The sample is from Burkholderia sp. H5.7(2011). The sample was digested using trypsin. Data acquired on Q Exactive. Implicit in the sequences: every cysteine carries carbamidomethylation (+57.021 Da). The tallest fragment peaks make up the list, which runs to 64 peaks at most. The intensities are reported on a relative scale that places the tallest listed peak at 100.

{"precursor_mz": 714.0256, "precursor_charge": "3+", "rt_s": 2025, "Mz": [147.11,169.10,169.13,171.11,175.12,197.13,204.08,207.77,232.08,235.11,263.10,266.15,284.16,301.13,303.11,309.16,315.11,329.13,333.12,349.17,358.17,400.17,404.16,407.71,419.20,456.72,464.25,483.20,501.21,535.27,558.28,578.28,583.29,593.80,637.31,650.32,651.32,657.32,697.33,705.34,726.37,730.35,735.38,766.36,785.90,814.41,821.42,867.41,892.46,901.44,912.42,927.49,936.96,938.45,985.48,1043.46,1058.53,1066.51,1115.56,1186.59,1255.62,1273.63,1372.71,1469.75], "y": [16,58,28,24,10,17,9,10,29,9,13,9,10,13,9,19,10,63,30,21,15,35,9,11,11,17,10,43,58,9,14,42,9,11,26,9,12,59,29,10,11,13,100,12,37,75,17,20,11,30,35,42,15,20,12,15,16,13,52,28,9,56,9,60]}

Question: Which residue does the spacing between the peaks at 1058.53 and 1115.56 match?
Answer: The gap equals 57.03 and corresponds to glycine (G), which has a residue mass of 57.02.

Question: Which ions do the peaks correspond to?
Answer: y1 = 147.11, int PA = 169.10, int VP-CO = 169.13, b2 = 171.11, int VP = 197.13, int AC-CO = 204.08, int AC = 232.08, int PVS-H2O = 266.15, int PVS = 284.16, int ACA = 303.11, int CAT-H2O = 315.11, int PAC = 329.13, int CAT = 333.12, y3 = 349.17, y6^2 = 358.17, int PACA = 400.17, int ACAT = 404.16, y7^2 = 407.71, y8^2 = 464.25, int PACAT = 501.21, y10^2 = 558.28, y5 = 578.28, y11^2 = 593.80, y12^2 = 637.31, y19^3 = 657.32, y6-H2O = 697.33, y14-H2O^2 = 726.37, y14^2 = 735.38, y15^2 = 785.90, y7 = 814.41, y16^2 = 821.42, y17^2 = 901.44, y8 = 927.49, y18^2 = 936.96, y19^2 = 985.48, y9 = 1058.53, y10 = 1115.56, y11 = 1186.59, y12-H2O = 1255.62, y12 = 1273.63, y13 = 1372.71, y14 = 1469.75

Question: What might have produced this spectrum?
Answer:
#1 AVPACATPVSAGMIVHTQSDK (0.99)